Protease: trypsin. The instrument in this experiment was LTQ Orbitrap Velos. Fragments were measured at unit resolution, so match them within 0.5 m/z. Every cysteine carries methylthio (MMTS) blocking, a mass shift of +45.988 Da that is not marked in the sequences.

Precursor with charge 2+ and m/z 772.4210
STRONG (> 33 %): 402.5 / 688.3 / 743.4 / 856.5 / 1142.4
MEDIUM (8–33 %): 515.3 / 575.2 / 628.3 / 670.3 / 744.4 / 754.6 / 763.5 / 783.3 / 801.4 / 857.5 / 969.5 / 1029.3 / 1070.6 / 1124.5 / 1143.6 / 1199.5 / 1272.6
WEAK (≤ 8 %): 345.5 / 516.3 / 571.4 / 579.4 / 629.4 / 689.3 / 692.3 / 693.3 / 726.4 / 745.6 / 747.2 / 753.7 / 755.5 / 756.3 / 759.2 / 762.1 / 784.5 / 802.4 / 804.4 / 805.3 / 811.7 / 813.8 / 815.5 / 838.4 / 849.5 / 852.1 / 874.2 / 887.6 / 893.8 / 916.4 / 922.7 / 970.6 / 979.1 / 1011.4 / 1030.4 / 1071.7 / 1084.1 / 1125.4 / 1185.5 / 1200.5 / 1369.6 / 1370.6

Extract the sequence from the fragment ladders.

The neutral mass of the precursor (m/z 772.4210, 2+) is 1542.827 Da.

Reading the y ions from the C-terminus, with water plus a proton (19.018) as the start:
y? 402.5: +383.5 = residues left unassigned
y? 515.3: +112.8 = L/I
y? 628.3: +113.0 = L/I
y? 743.4: +115.1 = D
y? 856.5: +113.1 = L/I
y? 969.5: +113.0 = L/I
y? 1070.6: +101.1 = T
y? 1185.5: +114.9 = D
y? 1272.6: +87.1 = S
From the last y ion to the intact peptide (MH+): 271.2 = possibly D + R (order not shown)

We read the b series from the N-terminus, starting from a proton (1.007):
b? 575.2: +574.2 = residues left unassigned
b? 688.3: +113.1 = L/I
b? 801.4: +113.1 = L/I
b? 916.4: +115.0 = D
b? 1029.3: +112.9 = L/I
b? 1142.4: +113.1 = L/I
b? 1199.5: +57.1 = G
b? 1369.6: +170.1 = possibly A + V, or G + L/I (order not shown)
The last b ion falls 156.2 short of MH+ minus water, which corresponds to R

Sequence with mass gaps: [271.2]SDTLLDLLG[170.1]R. Any L could be I.

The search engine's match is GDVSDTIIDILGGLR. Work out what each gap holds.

The gap of 271.2 is GDV, calculated 271.117.
The gap of 170.1 is GL, calculated 170.106.
Whole peptide: calculated 1542.825 Da, measured 1542.827.

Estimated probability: 99%
Matched peaks:
- y4, 402.5
- y5, 515.3
- y5 iso1, 516.3
- b6, 575.2
- y6, 628.3
- y6 iso1, 629.4
- b7-H2O, 670.3
- b7, 688.3
- b7 iso1, 689.3
- y7-NH3, 726.4
- y7, 743.4
- y7 iso1, 744.4
- prec-H2O 2+, 763.5
- b8-H2O, 783.3
- b8-H2O iso1, 784.5
- b8, 801.4
- b8 iso1, 802.4
- y8-H2O, 838.4
- y8, 856.5
- y8 iso1, 857.5
- b9, 916.4
- y9, 969.5
- y9 iso1, 970.6
- b10-H2O, 1011.4
- b10, 1029.3
- b10 iso1, 1030.4
- y10, 1070.6
- y10 iso1, 1071.7
- b11-H2O, 1124.5
- b11-H2O iso1, 1125.4
- b11, 1142.4
- b11 iso1, 1143.6
- y11, 1185.5
- b12, 1199.5
- b12 iso1, 1200.5
- y12, 1272.6
- b14, 1369.6
- b14 iso1, 1370.6